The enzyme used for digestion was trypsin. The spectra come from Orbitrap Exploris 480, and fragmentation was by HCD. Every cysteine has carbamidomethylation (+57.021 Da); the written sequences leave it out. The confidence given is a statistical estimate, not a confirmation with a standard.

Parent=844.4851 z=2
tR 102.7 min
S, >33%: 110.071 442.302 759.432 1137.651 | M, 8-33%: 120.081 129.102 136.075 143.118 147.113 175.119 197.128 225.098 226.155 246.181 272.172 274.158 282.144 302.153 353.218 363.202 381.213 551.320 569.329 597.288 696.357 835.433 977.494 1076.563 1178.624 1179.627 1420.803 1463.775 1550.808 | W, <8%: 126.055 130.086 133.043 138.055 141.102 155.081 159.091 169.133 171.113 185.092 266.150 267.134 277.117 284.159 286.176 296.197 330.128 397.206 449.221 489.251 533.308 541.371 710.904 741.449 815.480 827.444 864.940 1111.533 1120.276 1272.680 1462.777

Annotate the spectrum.
y1 147.113
y2 246.181
y4 442.302
y5 541.371
y7 741.449
y11 1137.651
y11(2+) 569.329
y14 1420.803
y14(2+) 710.904
y15(2+) 759.432
b2 171.113
b6 551.320
y1-H2O 129.102
y1-NH3 130.086
b6-H2O 533.308
a2 143.118
internal-APP 266.150
internal-PPS 282.144
internal-PSV 284.159
internal-VPV 296.197
internal-EAE 330.128
internal-PPSV 381.213
internal-PGLE 397.206
internal-PGLEAE 597.288

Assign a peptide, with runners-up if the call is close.
VAPPSVPGLEAEVPVVK
Conf.: 99%

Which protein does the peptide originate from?
Microtubule associated protein 1A (MAP1A, A0A3Q1M9Z4), residues 805 to 821.

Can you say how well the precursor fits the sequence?
By calculation the m/z is 844.4851, which means an error of 0.0 ppm.

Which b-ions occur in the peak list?
b2 and b6.

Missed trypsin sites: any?
Count: 0.